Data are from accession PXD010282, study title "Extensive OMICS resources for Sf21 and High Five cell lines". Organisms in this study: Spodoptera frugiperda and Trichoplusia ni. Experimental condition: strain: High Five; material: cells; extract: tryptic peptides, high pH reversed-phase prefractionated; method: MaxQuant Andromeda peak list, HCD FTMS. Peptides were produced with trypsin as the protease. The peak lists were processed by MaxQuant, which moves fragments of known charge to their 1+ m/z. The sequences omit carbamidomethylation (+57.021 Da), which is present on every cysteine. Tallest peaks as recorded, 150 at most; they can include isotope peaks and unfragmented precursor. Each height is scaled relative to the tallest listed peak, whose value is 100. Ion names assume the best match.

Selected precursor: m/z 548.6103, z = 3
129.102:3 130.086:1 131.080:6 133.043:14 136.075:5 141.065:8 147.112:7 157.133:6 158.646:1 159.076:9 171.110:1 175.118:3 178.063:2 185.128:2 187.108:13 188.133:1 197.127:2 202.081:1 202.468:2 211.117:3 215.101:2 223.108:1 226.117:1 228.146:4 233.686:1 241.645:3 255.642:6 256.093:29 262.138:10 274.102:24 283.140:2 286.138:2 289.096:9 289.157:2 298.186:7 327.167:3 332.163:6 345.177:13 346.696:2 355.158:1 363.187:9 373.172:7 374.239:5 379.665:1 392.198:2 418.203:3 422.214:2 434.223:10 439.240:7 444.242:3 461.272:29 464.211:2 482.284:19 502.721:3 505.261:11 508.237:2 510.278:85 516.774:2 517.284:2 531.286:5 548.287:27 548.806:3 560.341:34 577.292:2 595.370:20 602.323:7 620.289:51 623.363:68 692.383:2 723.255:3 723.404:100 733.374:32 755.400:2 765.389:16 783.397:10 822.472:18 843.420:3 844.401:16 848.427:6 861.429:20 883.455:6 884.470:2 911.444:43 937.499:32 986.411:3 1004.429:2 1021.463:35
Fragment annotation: 147.112: y1; 262.138: y2; 363.187: y3; 434.223: y4; 505.261: y5; 620.289: y6; 733.374: y7; 861.429: y8; 1021.463: y9; 228.146: b2; 439.240: b4; 510.278: b5; 255.642: b5^2; 623.363: b6; 783.397: b7; 392.198: b7^2; 911.444: b8; 129.102: y1-18; 130.086: y1-17; 345.177: y3-18; 843.420: y8-18; 844.401: y8-17; 1004.429: y9-17; 502.721: y9-17^2; 211.117: b2-17; 422.214: b4-17; 765.389: b7-18; 482.284: a5; 595.370: a6; 755.400: a7; 883.455: a8; 157.133: internal-AI-28; 185.128: internal-AI; 283.140: internal-PNA; 289.096: internal-CQ; 133.043: immonium C(cam)
Ranking:
#1 ARPNAICQIDAATDK (99%)
Mods: only the fixed ones
Molecular formula: C67H114N22O24S
Error: -0.4 ppm
Bond coverage: 12 of 14
Species: Trichoplusia ni
Neutral mass: 1642.809 Da
Order not fixed by the main ion series: A1-R2, P3-N4